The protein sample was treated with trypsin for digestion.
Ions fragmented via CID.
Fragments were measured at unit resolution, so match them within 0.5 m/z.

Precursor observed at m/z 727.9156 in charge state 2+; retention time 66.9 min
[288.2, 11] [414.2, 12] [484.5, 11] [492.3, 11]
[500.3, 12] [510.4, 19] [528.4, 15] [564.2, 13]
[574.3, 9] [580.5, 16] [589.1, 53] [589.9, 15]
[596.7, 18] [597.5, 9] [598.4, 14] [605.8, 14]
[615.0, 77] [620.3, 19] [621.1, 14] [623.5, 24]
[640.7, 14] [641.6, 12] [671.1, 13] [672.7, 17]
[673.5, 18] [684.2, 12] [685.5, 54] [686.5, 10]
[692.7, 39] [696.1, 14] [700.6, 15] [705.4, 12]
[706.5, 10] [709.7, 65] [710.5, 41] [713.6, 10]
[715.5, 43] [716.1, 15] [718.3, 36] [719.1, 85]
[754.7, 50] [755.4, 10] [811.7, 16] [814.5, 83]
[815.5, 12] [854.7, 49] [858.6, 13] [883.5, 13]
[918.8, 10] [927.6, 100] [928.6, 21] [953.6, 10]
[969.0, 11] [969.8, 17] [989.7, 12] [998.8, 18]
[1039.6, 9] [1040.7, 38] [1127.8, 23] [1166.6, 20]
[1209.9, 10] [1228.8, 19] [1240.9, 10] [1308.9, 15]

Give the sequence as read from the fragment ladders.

Since the precursor at m/z 727.9156 has charge 2+, its neutral mass is 1453.817 Da.

y series, C-terminal residue first, counted from water plus a proton (19.018):
y? 484.5: +465.5 = an open gap
y? 598.4: +113.9 = N
y? 685.5: +87.1 = S
y? 814.5: +129.0 = E
y? 927.6: +113.1 = L/I
y? 1040.7: +113.1 = L/I
y? 1127.8: +87.1 = S
y? 1228.8: +101.0 = T
End of the y ladder to MH+: 226.0 = a gap, perhaps E + P, or L/I + L/I

b ions: N-terminus first, starting mass one proton (1.007):
b? 528.4: +527.4 = an open gap
b? 1209.9: +681.5 = an open gap
b? 1308.9: +99.0 = V
Delta mass, final b ion to full peptide (MH+ minus water): 127.9 = K/Q

Joining the ladders at b 1209.9 and y 484.5: 238.6 = a gap, perhaps H + T

These steps get as far as [226.0]TSLLESN[238.6]V(K/Q), leaving the gaps open. Each L may be isoleucine.

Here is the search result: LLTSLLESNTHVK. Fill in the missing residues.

226.0 = LL (calculated 226.168)
238.6 = TH (calculated 238.107)
Peptide mass: 1453.814 Da (calculated).

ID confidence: confident
Assigned peaks:
484.5: y4
598.4: y5
685.5: y6
814.5: y7
927.6: y8
1040.7: y9
1127.8: y10
1228.8: y11
615.0: y11^2+
528.4: b5
1209.9: b11
1308.9: b12
510.4: b5-18
623.5: b6-18
953.6: b9-18
719.1: precursor-18^2+
686.5: y6 13C
815.5: y7 13C
928.6: y8 13C